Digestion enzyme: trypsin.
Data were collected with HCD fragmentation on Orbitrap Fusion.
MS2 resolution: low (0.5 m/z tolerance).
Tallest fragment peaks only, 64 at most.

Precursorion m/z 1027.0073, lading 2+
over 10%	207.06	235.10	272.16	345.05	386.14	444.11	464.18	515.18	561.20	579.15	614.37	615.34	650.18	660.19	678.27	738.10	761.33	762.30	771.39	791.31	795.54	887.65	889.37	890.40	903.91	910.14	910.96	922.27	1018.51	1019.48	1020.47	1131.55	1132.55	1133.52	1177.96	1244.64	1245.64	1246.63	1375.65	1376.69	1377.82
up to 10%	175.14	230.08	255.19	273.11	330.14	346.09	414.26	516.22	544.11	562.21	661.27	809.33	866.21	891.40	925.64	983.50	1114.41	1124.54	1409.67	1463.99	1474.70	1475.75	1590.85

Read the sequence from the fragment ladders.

The precursor ion at m/z 1027.0073 carries charge 2+, so its neutral mass is 2052.000 Da.

y series, read from the C-terminus, starting from water plus a proton (19.018):
y1 175.14: +156.12 = R
y2 272.16: +97.02 = P
y3 386.14: +113.98 = N
y4 515.18: +129.04 = E
y5 614.37: +99.19 = V
y6 761.33: +146.96 = F
y7 889.37: +128.04 = K/Q
y8 1018.51: +129.14 = E
y9 1131.55: +113.04 = L/I
y10 1244.64: +113.09 = L/I
y11 1375.65: +131.01 = M
y12 1474.70: +99.05 = V
Remainder from the last y ion to MH+: 578.31 = an unassigned stretch

b-ion ladder, read starting at the N-terminus, from a single proton (1.007):
b(n) 235.10: +234.09 = an unassigned stretch
b(n) 464.18: +229.08 = possibly D + N, or K/Q + T
b(n) 579.15: +114.97 = D
b(n) 678.27: +99.12 = V
b(n) 809.33: +131.06 = M
b(n) 922.27: +112.94 = L/I

That gives (234.09 Da)(229.08 Da)DVMLLE(K/Q)FVENPR; these steps do not settle the rest. L stands for leucine or isoleucine, which have the same mass.

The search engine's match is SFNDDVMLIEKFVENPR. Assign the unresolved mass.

Gap 234.09 -> SF (234.100)
Gap 229.08 -> ND (229.070)
Total: 2051.999 Da calculated, 2052.000 Da from the precursor.

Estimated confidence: confident, 99%
Peak labels:
175.14: y1
207.06: a2
235.10: b2
255.19: y2-NH3
272.16: y2
386.14: y3
464.18: b4
515.18: y4
561.20: b5-H2O
579.15: b5
614.37: y5
650.18: a6
660.19: b6-H2O
678.27: b6
738.10: y12²⁺
761.33: y6
762.30: y6 iso1
791.31: b7-H2O
795.54: y13²⁺
809.33: b7
889.37: y7
890.40: y7 iso1
910.14: y15²⁺
922.27: b8
983.50: y16²⁺
1018.51: y8
1019.48: y8 iso1
1114.41: y9-NH3
1131.55: y9
1132.55: y9 iso1
1244.64: y10
1245.64: y10 iso1
1375.65: y11
1376.69: y11 iso1
1474.70: y12
1475.75: y12 iso1